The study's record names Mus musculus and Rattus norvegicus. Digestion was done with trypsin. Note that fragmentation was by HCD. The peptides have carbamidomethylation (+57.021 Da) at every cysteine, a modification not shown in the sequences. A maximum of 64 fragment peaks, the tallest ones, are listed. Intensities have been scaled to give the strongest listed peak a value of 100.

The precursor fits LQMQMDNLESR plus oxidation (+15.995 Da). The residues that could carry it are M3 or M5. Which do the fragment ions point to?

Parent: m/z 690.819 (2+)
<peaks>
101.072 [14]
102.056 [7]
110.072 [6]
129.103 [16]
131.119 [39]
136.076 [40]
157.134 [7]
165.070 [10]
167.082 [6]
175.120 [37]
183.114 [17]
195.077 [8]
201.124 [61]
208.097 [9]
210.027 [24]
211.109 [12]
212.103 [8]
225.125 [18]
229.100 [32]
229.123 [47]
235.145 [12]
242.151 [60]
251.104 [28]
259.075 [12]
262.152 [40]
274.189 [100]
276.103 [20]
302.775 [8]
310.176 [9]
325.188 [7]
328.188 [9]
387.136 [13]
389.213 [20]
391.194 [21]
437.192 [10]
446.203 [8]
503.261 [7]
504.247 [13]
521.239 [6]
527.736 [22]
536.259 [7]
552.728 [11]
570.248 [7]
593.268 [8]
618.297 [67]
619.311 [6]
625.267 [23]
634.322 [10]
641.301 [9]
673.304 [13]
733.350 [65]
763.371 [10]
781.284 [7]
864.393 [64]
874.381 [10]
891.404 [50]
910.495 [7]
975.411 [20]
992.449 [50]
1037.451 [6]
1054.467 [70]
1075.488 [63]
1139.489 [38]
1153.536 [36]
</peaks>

The peptide is LQM[+15.9949]QMDNLESR; the site is M3. A modification at M3 accounts for y7 at 864.393 and y8 at 992.449, whereas one at M5 does not.

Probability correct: 99%
Explained peaks: 175.120 y1 | 262.152 y2 | 391.194 y3 | 733.350 y6 | 864.393 y7 | 992.449 y8 | 1139.489 y9 | 570.248 y9^2 | 242.151 b2 | 1075.488 y9-CH4SO | 625.267 y10-H2O^2 | 225.125 b2-NH3 | 325.188 b3-CH4SO | 101.072 imm. Q | 102.056 imm. E